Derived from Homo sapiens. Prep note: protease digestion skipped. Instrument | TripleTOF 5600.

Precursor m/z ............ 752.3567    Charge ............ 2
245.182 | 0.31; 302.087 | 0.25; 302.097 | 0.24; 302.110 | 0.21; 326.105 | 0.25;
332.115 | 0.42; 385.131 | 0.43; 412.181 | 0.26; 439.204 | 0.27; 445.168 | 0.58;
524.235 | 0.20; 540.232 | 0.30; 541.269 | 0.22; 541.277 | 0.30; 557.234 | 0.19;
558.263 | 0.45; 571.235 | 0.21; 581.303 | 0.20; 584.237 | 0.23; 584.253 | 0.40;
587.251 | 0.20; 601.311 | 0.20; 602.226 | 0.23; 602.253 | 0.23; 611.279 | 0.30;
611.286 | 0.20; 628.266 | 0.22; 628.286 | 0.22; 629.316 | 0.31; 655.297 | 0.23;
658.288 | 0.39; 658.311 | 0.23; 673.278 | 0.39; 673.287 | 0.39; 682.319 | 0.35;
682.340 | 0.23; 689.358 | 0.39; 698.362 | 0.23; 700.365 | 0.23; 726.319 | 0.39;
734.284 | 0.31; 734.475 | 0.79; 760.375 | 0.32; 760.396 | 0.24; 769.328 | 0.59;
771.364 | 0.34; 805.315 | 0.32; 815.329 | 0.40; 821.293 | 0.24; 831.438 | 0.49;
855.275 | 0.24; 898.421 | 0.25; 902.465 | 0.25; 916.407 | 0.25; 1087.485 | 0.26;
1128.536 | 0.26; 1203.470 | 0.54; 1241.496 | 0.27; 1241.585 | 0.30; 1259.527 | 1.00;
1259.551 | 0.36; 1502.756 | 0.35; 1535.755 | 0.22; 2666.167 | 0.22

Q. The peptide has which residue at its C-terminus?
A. It is leucine or isoleucine (L/I).

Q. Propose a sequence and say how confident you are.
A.
1) ADDTAGAAAATGNGDIL	0.99

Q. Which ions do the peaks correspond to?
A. 245.182 = y2, 302.097 = b3, 332.115 = int DDT, 385.131 = b4-H2O, 584.237 = b7-H2O, 602.253 = b7, 655.297 = b8-H2O, 673.278 = b8, 689.358 = y7, 726.319 = b9-H2O, 760.375 = y8, 815.329 = b10, 831.438 = y9, 898.421 = b11-H2O, 902.465 = y10, 916.407 = b11, 1087.485 = b13, 1241.496 = b15-H2O, 1259.527 = b15

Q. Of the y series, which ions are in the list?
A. y2, y7, y8, y9 and y10.

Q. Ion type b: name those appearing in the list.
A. b3, b7, b8, b10, b11, b13 and b15.

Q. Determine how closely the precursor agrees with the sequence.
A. The computed m/z is 752.3497; the error is therefore +9.3 ppm.